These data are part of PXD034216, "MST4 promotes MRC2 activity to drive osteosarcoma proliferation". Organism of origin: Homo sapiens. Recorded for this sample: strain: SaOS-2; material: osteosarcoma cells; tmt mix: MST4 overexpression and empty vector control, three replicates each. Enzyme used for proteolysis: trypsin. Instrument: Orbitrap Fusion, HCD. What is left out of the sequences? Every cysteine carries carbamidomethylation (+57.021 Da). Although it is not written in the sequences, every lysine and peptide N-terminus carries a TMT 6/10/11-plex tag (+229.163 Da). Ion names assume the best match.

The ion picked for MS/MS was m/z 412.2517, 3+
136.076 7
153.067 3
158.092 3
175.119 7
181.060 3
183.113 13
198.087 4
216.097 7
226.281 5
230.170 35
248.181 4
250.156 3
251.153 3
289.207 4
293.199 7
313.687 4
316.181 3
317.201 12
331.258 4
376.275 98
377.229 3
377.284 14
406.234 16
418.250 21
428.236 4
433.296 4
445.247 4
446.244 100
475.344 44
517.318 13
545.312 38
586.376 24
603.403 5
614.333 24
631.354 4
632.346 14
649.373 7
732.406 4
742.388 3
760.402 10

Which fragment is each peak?
446.24 is b2, 376.28 is y1, 475.34 is y2, 545.31 is b3, 230.17 is cleaved tag, 614.33 is b4-H2O, 586.38 is y3-NH3, 418.25 is a2, 632.35 is b4, 517.32 is a3, 317.20 is b1, 760.40 is b5, 216.10 is int. SQ, 603.40 is y3, 732.41 is a5, 289.21 is a1, 428.24 is b2-H2O, 198.09 is int. SQ-H2O, 742.39 is b5-H2O

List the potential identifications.
SEVSQVK
Posterior probability: 0.99

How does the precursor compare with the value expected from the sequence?
Compared with the calculated m/z (412.2518), the error amounts to -0.1 ppm.

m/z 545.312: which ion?
At m/z 545.312 the ion is b3, which denotes the first 3 residues (SEV), charge 1+.

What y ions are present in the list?
y1, y2 and y3.